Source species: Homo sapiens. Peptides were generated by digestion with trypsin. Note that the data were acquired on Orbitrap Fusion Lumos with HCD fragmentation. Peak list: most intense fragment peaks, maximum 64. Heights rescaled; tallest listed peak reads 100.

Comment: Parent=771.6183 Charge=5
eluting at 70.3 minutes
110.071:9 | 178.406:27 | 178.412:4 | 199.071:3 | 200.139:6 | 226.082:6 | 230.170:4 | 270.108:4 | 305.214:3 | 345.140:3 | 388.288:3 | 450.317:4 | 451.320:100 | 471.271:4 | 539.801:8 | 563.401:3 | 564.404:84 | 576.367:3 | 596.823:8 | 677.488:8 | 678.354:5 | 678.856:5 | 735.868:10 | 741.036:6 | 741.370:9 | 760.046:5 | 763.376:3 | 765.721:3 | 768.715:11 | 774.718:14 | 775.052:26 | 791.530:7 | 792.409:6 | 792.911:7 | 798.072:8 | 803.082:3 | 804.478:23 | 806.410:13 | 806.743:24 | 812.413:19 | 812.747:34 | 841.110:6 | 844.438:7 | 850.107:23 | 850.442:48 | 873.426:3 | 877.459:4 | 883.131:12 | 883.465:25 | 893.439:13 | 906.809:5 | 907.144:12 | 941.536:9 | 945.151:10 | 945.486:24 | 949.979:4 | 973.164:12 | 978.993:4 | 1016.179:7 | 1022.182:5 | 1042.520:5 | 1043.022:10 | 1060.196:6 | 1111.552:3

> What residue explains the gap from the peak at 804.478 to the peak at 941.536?
The distance between the peaks is 137.058, which fits the residue mass of histidine (H), 137.059.

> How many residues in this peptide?
Peptide length = 29 residues.

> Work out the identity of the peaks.
imm. H = 110.071, whole tag = 305.214, internal TEN = 345.140, y1 = 451.320, b6²⁺ = 471.271, b7²⁺ = 539.801, y2 = 564.404, b3 = 576.367, b8²⁺ = 596.823, y3 = 677.488, b9²⁺ = 678.354, b9²⁺+i = 678.856, b10²⁺ = 735.868, b17³⁺ = 741.036, b17³⁺+i = 741.370, b18³⁺ = 774.718, b18³⁺+i = 775.052, y4 = 791.530, b11²⁺ = 792.409, b11²⁺+i = 792.911, b5 = 804.478, b19³⁺ = 812.413, b19³⁺+i = 812.747, b20³⁺ = 850.107, b20³⁺+i = 850.442, b21³⁺ = 883.131, b21³⁺+i = 883.465, b13²⁺ = 893.439, b22³⁺ = 906.809, b22³⁺+i = 907.144, b6 = 941.536, b23³⁺ = 945.151, b23³⁺+i = 945.486, b14²⁺ = 949.979, b16²⁺ = 1042.520, b16²⁺+i = 1043.022

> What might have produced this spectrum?
(tmtpro)-TAVIDHHNYDISDLGQHTLIVADTENLLK(tmtpro)
Conf.: 0.99

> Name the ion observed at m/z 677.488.
The annotation at m/z 677.488 is y3, which stands for the last 3 residues (LLK), charge 1+.

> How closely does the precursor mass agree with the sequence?
The m/z should be 771.6174 in theory, so the error is +1.1 ppm.